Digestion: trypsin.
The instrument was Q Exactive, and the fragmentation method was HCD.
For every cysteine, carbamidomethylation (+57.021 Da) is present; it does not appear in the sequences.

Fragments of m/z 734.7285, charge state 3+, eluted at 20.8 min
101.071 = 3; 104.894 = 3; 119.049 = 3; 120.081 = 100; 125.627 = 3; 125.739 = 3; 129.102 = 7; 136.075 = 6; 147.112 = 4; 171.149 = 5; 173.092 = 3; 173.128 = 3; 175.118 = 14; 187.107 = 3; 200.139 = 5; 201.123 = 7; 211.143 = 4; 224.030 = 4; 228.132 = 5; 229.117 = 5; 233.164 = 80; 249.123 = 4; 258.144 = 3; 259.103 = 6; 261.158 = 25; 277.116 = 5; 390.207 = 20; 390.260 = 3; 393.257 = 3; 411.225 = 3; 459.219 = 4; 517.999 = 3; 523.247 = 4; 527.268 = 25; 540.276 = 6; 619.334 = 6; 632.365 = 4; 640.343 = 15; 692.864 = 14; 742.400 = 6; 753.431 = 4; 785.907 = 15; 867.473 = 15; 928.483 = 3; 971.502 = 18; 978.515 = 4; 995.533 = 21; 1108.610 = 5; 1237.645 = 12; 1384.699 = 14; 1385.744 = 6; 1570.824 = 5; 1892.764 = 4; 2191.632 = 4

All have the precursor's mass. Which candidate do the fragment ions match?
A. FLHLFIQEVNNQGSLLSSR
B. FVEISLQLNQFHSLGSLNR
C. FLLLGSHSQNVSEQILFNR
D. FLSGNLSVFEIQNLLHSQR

Final answer: D, FLSGNLSVFEIQNLLHSQR. The matched b and y ions number 4 for A, 3 for B, 3 for C and 16 for D.

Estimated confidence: firm
Ions assigned: 120.081 imm(F), 233.164 a2, 527.268 y4, 261.158 b2, 995.533 y8, 390.207 y3, 971.502 y17(2+), 785.907 y13(2+), 640.343 y5, 867.473 y7, 175.118 y1, 692.864 y11(2+), 1237.645 y10, 201.123 int. LS, 742.400 y12(2+), 259.103 int. SGN, 619.334 y10(2+), 1570.824 y13, 200.139 int. NL-CO, 1108.610 y9, 228.132 int. NL, 277.116 int. FE, 249.123 int. FE-CO, 978.515 y8-NH3, 753.431 y6, 173.128 int. LS-CO, 187.107 int. SV, 258.144 int. LSG, 101.071 imm(Q)